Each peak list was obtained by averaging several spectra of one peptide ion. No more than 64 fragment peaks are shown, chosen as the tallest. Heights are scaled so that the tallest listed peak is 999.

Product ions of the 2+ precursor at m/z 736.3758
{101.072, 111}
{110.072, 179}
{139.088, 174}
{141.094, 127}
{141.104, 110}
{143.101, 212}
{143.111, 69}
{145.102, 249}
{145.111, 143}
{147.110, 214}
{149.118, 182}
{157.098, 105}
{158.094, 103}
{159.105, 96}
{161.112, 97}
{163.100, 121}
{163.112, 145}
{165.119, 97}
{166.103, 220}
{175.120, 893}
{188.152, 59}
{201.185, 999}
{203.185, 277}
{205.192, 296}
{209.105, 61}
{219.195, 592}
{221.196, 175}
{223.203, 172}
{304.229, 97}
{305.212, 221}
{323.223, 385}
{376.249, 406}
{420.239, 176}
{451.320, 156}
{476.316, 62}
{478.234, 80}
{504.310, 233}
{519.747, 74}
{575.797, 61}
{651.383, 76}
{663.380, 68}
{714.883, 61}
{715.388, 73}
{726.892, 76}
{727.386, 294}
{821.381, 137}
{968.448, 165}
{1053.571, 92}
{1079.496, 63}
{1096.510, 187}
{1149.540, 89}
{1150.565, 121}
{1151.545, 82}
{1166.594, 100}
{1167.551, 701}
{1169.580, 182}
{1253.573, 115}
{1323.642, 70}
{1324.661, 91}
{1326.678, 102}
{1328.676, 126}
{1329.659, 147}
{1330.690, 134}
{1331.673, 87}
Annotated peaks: 101.072 [imm Q] | 158.094 [y1-NH3] | 175.120 [y1] | 305.212 [tag ion] | 376.249 [b1] | 476.316 [a2] | 478.234 [y4] | 504.310 [b2] | 651.383 [b3] | 727.386 [p-H2O++] | 821.381 [y7] | 968.448 [y8] | 1079.496 [y9-NH3] | 1096.510 [y9]
Possible identities:
* (+304.21)-AQFSQQTSDR	0.99
Share of listed intensity explained: 26% | Residues the ladder does not order: S4-Q6, T7-D9

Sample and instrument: Material from Escherichia coli was analysed. Dissociation method: HCD.